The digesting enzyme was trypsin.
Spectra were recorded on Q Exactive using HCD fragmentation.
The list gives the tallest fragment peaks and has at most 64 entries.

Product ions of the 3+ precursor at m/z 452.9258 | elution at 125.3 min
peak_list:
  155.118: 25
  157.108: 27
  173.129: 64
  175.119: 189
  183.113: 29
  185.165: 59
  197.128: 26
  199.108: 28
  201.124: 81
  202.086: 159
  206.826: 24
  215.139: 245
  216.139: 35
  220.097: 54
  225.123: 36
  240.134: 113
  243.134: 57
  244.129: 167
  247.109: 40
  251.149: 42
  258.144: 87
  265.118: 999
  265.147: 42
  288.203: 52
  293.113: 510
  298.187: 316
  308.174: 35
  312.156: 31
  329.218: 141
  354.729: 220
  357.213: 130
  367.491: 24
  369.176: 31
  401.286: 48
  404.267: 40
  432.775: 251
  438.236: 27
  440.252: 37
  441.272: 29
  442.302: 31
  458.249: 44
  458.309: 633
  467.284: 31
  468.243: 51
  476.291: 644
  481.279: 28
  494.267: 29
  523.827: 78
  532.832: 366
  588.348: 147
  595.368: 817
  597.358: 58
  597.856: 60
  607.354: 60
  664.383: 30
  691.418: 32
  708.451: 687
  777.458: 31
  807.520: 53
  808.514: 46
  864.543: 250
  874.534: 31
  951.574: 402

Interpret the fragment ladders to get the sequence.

The neutral mass of the precursor (m/z 452.9258, 3+) is 1355.756 Da.

y ions: C-terminus first, starting mass water plus a proton (19.018):
y1 175.119: +156.101 = R
y2 288.203: +113.084 = L/I
y3 401.286: +113.083 = L/I
y4 458.309: +57.023 = G
y5 595.368: +137.059 = H
y6 708.451: +113.083 = L/I
y7 807.520: +99.069 = V
y8 864.543: +57.023 = G
y9 951.574: +87.031 = S
Subtract the last y ion from the whole peptide (MH+): 405.19 = an unread stretch

These singly charged ions give only part of the sequence: <gap 405.19>SGVLHGLLR. Read L as L or I.

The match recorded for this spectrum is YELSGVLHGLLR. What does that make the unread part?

405.19 Da is YEL, whose residues add up to 405.190.
The whole peptide comes to 1355.756 Da, against 1355.756 measured.

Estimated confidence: high, 99%
Annotated peaks: {"y1-H2O+": 157.108, "int(LS-CO)": 173.129, "y1+": 175.119, "int(LS-H2O)": 183.113, "int(LS)": 201.124, "int(EL-CO)": 215.139, "int(EL-H2O)": 225.123, "int(LSG-H2O)": 240.134, "int(EL)": 243.134, "int(SGV)": 244.129, "int(LH)": 251.149, "int(LSG)": 258.144, "a2+": 265.118, "y2+": 288.203, "b2+": 293.113, "y5++": 298.187, "int(LHG)": 308.174, "y6++": 354.729, "int(LSGV)": 357.213, "y3+": 401.286, "y7++": 404.267, "y8++": 432.775, "y4+": 458.309, "y9-H2O++": 467.284, "y9++": 476.291, "y10-H2O++": 523.827, "y10++": 532.832, "y11-H2O++": 588.348, "y5+": 595.368, "y11++": 597.358, "y11++ M+1": 597.856, "y6+": 708.451, "y7+": 807.520, "y8+": 864.543, "y9+": 951.574}